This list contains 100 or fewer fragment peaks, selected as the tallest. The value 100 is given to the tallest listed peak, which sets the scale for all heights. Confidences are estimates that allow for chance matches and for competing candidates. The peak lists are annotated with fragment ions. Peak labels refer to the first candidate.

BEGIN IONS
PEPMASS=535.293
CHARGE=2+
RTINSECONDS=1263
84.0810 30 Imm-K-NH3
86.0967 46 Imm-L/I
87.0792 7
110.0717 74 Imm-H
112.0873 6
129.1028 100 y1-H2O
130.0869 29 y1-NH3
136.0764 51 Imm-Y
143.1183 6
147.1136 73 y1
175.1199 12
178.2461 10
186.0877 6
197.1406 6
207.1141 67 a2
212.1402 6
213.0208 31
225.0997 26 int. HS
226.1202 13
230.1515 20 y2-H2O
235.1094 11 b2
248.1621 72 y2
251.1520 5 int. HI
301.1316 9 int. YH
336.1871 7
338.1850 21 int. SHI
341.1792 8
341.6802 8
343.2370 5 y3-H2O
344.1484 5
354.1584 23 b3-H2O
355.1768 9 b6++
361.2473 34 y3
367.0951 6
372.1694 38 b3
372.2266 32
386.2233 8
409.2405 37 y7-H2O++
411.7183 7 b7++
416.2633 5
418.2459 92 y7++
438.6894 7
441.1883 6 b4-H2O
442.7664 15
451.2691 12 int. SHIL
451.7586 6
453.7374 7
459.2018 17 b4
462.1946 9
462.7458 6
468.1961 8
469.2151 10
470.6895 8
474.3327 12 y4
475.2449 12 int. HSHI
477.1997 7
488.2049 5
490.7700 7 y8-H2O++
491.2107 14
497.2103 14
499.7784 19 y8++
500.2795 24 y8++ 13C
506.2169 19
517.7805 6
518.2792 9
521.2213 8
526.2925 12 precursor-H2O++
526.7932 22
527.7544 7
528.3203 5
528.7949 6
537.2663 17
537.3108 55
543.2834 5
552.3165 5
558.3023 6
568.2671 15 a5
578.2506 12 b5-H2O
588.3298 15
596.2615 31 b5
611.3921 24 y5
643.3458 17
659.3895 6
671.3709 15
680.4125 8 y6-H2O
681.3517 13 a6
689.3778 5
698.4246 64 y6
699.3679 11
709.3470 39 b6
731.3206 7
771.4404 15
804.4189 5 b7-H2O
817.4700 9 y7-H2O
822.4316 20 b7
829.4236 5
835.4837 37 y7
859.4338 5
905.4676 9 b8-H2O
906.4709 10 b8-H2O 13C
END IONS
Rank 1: AYHSHILTK
How sure: 99%
Theoretical neutral mass: 1068.5716 Da | Bond coverage: 8 of 8 | Observed mass: 1068.571 Da | Residues the ladder does not order: none

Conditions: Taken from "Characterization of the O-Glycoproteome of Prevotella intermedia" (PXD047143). The sample was prepared from Prevotella intermedia ATCC 25611 = DSM 20706. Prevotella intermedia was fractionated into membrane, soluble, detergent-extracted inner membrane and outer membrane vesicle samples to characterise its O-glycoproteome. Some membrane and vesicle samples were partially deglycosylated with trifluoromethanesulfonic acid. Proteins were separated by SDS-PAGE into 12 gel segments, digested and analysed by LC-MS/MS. Digested with trypsin. The data come from Orbitrap Fusion Lumos.